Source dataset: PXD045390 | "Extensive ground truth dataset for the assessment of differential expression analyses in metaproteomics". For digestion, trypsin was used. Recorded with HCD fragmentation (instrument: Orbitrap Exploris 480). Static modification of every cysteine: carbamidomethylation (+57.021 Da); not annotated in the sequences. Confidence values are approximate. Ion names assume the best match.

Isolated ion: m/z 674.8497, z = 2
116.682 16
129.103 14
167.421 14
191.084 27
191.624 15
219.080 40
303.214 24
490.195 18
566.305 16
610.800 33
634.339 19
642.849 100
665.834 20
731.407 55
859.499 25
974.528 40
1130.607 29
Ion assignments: y2 at 303.214; y6 at 731.407; y7 at 859.499; y8 at 974.528; y10 at 1130.607; b2 at 219.080; b5 at 490.195; y1-H2O at 129.103; a2 at 191.084; prec-CH4SO++ at 642.849
ID: M(ox)AGVDKAEIDRK (confidence 90%)
Modified residues: oxidation on M1; Theoretical neutral mass: 1347.6816 Da; Mass error: +2.4 ppm; Explained intensity: 74%; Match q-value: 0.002; Neutral mass: 1347.685 Da